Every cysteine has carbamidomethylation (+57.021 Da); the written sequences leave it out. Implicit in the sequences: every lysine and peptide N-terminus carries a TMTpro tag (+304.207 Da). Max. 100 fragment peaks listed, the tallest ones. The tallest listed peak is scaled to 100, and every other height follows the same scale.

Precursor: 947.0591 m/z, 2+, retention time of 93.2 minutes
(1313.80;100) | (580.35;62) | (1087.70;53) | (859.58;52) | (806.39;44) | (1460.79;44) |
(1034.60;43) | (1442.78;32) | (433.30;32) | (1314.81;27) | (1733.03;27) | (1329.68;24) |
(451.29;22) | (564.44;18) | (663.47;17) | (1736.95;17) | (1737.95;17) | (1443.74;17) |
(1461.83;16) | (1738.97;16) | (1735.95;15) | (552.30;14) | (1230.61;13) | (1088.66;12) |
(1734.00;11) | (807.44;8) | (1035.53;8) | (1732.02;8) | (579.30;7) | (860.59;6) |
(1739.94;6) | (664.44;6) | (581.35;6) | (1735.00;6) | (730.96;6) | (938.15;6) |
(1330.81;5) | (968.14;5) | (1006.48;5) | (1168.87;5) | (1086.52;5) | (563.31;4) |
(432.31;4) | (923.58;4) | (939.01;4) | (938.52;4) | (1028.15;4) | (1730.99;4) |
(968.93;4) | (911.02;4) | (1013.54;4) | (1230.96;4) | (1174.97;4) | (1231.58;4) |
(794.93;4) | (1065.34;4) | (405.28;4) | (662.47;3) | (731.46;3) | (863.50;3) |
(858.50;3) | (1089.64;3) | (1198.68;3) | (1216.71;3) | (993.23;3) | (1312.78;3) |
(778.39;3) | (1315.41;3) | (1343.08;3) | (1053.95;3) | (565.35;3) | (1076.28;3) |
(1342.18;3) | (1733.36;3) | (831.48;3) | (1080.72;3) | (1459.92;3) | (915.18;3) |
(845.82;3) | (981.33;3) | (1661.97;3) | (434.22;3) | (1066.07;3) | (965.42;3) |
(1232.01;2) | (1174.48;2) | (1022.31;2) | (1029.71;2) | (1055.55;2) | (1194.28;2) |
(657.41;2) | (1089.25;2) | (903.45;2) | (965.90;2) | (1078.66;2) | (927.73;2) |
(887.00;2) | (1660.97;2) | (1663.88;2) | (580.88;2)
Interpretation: QFPEPMPVVLK (99%)
Calculated mass: 1892.1091 Da
Precursor mass error: -2.9 ppm
Explained intensity: 70%
Bond coverage: 9 of 10
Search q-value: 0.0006
Observed mass: 1892.104 Da
Residues the ladder does not order: P7-V8
Peaks accounted for: 1313.80 -> y9, 580.35 -> b2, 1087.70 -> y7, 859.58 -> y5, 806.39 -> b4, 1460.79 -> y10, 1034.60 -> b6, 1442.78 -> b10, 433.30 -> b1, 1314.81 -> y9 M+1, 1329.68 -> b9, 451.29 -> y1, 564.44 -> y2, 663.47 -> y3, 1443.74 -> b10 M+1, 1461.83 -> y10 M+1, 552.30 -> a2, 1230.61 -> b8, 1088.66 -> y7 M+1, 807.44 -> b4 M+1, 1035.53 -> b6 M+1, 860.59 -> y5 M+1, 664.44 -> y3 M+1, 730.96 -> y10 2+, 1330.81 -> b9 M+1, 1006.48 -> a6, 563.31 -> b2-NH3, 405.28 -> a1, 1198.68 -> y8-H2O, 1216.71 -> y8, 1312.78 -> b9-NH3, 778.39 -> a4, 565.35 -> y2 M+1, 657.41 -> y9 2+, 903.45 -> b5

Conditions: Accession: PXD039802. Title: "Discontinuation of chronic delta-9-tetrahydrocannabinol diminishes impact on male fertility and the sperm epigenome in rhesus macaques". The sample material stems from Macaca mulatta. The peptides result from digestion with trypsin. Recorded on Orbitrap Fusion. Fragment tolerance: 0.5 m/z.